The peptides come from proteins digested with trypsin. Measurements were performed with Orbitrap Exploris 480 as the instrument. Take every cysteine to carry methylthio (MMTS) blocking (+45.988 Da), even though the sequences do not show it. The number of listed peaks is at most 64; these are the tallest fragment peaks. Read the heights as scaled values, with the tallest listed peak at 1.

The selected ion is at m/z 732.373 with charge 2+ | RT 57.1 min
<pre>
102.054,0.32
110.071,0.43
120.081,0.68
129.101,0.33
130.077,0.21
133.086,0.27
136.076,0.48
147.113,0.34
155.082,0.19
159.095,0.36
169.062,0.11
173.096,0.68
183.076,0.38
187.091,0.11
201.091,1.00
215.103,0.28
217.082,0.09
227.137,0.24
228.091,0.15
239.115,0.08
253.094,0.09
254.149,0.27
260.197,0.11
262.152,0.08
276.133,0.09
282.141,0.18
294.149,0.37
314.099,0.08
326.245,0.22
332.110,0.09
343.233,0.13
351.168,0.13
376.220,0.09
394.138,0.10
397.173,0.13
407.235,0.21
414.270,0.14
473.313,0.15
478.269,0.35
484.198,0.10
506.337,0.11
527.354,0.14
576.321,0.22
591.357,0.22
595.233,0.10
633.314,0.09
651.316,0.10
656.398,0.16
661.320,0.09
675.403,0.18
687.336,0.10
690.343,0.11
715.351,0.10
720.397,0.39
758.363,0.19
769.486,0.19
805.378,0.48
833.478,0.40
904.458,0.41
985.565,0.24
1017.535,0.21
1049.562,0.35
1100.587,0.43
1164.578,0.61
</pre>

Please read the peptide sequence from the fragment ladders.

Neutral precursor mass: 1462.731 Da, from m/z 732.373 at charge 2+.

With water plus a proton (19.018) as the starting point, the y ladder from the C-terminus reads:
y1 147.113: +128.095 = K
y2 294.149: +147.036 = M(+15.99)
y3 407.235: +113.086 = L/I
y4 478.269: +71.034 = A
y5 591.357: +113.088 = L/I
y6 720.397: +129.040 = E
y7 833.478: +113.081 = L/I
y9 1049.562: +216.084 = a gap that fits D + T, or E + S (order open)
y10 1164.578: +115.016 = D
Intact peptide (MH+) less the final y ion: 299.16 = a gap that fits L/I + W (order open)

Result: [gap 299.16]D[gap 216.084]LELALM(ox)K, incomplete where a mass is shown. Each L may be isoleucine.

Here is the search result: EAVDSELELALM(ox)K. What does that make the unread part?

EAV weighs 299.148, for the gap of 299.16.
SE weighs 216.075, for the gap of 216.084.
Peptide mass: 1462.723 Da (calculated).

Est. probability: 0.90
Peaks accounted for:
147.113	y1
294.149	y2
407.235	y3
478.269	y4
591.357	y5
720.397	y6
833.478	y7
1049.562	y9
1164.578	y10
201.091	b2
343.233	y3-CH4SO
414.270	y4-CH4SO
527.354	y5-CH4SO
656.398	y6-CH4SO
769.486	y7-CH4SO
985.565	y9-CH4SO
1100.587	y10-CH4SO
183.076	b2-H2O
282.141	b3-H2O
397.173	b4-H2O
484.198	b5-H2O
102.054	a1
314.099	internal DSE-H2O
332.110	internal DSE